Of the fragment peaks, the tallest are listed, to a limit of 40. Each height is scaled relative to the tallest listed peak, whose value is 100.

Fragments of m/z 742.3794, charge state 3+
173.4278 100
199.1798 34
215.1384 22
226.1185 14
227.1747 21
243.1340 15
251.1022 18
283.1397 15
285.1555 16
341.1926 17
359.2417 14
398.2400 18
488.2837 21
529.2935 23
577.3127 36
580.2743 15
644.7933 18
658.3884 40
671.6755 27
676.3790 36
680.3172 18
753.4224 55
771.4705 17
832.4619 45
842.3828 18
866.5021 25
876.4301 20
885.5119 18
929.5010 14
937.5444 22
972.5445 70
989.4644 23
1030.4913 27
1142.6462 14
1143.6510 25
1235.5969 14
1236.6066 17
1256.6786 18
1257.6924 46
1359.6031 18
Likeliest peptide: LNARPFDSEEEAIDAILHGK
Reliability: fairly confident
Competing matches: none close
Mods: none | Theoretical neutral mass: 2224.1124 Da | Error: +1.8 ppm | Bonds covered: 6 of 19 | Species: [Clostridium] asparagiforme
Assigned peaks:
173.4278 100 n/a
199.1798 34 n/a
215.1384 22 n/a
226.1185 14 n/a
227.1747 21 n/a
243.1340 15 n/a
251.1022 18 n/a
283.1397 15 n/a
285.1555 16 n/a
341.1926 17 y3
359.2417 14 n/a
398.2400 18 n/a
488.2837 21 n/a
529.2935 23 n/a
577.3127 36 n/a
580.2743 15 b10^2
644.7933 18 b11^2
658.3884 40 n/a
671.6755 27 n/a
676.3790 36 n/a
680.3172 18 b12^2
753.4224 55 y7
771.4705 17 n/a
832.4619 45 n/a
842.3828 18 n/a
866.5021 25 y8
876.4301 20 n/a
885.5119 18 n/a
929.5010 14 n/a
937.5444 22 y9
972.5445 70 n/a
989.4644 23 n/a
1030.4913 27 b9
1142.6462 14 n/a
1143.6510 25 n/a
1235.5969 14 n/a
1236.6066 17 n/a
1256.6786 18 n/a
1257.6924 46 n/a
1359.6031 18 b12

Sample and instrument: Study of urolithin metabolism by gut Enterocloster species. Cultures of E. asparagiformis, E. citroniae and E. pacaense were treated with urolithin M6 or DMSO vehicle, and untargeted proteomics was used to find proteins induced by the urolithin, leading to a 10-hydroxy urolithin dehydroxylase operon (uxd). Recorded for this sample: material: cell lysate; treatment: vehicle (DMSO); time: 4 h. Peptides were generated by digestion with trypsin. Analysis was carried out on Orbitrap Fusion.